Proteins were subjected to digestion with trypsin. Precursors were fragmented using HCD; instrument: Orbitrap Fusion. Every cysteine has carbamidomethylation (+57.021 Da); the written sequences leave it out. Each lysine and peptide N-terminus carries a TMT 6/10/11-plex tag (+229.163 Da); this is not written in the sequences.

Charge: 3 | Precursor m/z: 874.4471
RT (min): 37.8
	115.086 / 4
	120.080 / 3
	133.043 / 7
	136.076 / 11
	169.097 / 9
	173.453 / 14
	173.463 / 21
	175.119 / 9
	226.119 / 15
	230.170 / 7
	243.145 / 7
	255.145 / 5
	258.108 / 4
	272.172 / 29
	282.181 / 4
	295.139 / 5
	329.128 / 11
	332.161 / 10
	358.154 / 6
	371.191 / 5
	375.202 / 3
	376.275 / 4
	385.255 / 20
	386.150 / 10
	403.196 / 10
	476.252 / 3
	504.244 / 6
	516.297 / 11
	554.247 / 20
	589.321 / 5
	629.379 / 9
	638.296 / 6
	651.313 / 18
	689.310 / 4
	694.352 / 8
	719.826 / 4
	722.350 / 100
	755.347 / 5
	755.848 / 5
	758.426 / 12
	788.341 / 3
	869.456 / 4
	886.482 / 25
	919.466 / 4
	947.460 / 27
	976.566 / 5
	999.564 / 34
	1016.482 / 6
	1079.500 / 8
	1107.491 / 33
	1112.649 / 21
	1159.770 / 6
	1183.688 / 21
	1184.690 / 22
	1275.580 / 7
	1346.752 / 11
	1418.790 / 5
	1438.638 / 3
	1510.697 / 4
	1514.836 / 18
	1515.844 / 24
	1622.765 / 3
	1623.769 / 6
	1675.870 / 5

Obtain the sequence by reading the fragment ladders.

The precursor has m/z 874.4471 and charge 3+, which gives a neutral mass of 2620.319 Da.

y ladder, starting at 19.018 for water plus a proton, read from the C-terminus:
y1 175.119: +156.101 = R
y2 272.172: +97.053 = P
y3 385.255: +113.083 = L/I
y4 516.297: +131.042 = M
y5 629.379: +113.082 = L/I
y6 758.426: +129.047 = E
y7 886.482: +128.056 = Q
y8 999.564: +113.082 = L/I
y9 1112.649: +113.085 = L/I
y10 1183.688: +71.039 = A
y11 1346.752: +163.064 = Y
y13 1514.836: +168.084 = perhaps A + P (order unknown)
What remains between the final y ion and the whole peptide (MH+)? 1106.49 = residues left unassigned

b series from the N-terminal end, starting value H+ (1.007):
b2 504.244: +503.237 = perhaps C(+57.02) + N, after taking off the terminal +229.16 (order unknown)
b3 651.313: +147.069 = F
b4 722.350: +71.037 = A
b6 947.460: +225.110 = perhaps P + Q (order unknown)
b7 1107.491: +160.031 = C(+57.02)
b9 1275.580: +168.089 = perhaps A + P (order unknown)
b10 1438.638: +163.058 = Y
b12 1622.765: +184.127 = perhaps A + L/I (order unknown)

That gives {503.237}FA{225.110}C{168.089}YALLQELMLPR; these steps do not settle the rest. I and L are not distinguished.

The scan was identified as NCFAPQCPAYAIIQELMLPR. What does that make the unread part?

Gap 503.237 -> (+229.16)-NC(+57.02) (503.237)
Gap 225.110 -> PQ (225.111)
Gap 168.089 -> PA (168.090)
Peptide mass: 2620.317 Da (calculated).

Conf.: confident
Assignments: 175.119 y1, 272.172 y2, 385.255 y3, 516.297 y4, 629.379 y5, 758.426 y6, 886.482 y7, 999.564 y8, 1112.649 y9, 1183.688 y10, 1346.752 y11, 1514.836 y13, 504.244 b2, 651.313 b3, 722.350 b4, 947.460 b6, 1107.491 b7, 1275.580 b9, 1438.638 b10, 1622.765 b12, 255.145 y2-NH3, 869.456 y7-NH3, 476.252 a2, 694.352 a4, 919.466 a6, 1079.500 a7, 169.097 AP internal, 226.119 PQ internal, 258.108 QE internal, 329.128 CPA internal, 332.161 PAY internal, 371.191 IQE internal, 386.150 PQC internal, 403.196 PAYA internal, 120.080 imm F, 133.043 imm C(cam), 136.076 imm Y, 230.170 cleaved tag, 1184.690 y10 13C, 1515.844 y13 13C, 1623.769 b12 13C